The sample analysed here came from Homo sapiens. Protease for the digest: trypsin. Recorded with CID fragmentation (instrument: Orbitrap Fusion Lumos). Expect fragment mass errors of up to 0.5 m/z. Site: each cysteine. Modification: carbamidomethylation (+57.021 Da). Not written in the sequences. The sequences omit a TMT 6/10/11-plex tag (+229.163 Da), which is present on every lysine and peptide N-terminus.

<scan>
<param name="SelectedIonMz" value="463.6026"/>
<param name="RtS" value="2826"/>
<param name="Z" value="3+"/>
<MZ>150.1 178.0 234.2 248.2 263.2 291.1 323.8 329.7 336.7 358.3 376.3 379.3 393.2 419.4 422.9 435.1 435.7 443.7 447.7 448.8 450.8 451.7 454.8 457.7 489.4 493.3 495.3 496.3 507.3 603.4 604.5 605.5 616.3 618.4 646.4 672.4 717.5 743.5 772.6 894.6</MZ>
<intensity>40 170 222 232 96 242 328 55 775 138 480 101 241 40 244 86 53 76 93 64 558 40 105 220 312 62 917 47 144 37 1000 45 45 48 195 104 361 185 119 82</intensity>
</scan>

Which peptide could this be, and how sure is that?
{"QHFEEIK": "confident"}

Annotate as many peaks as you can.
{"b2²⁺": 248.2, "b1": 358.3, "y1": 376.3, "y5²⁺": 447.7, "b5²⁺": 450.8, "p-H2O³⁺": 457.7, "y2": 489.4, "b2": 495.3, "b2 isotope": 496.3, "b6²⁺ or y6-H2O²⁺": 507.3, "y3": 618.4, "y5": 894.6}

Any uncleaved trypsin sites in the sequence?
Missed sites: 0.

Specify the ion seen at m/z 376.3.
mz=376.3; ion=y1; description=the last residue (K), charge 1+

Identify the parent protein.
Putative activator of 90 kDa heat shock protein ATPase homolog 2 (AHSA2P, Q719I0), residues 283 to 289.

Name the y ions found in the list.
y1, y2, y3 and y5.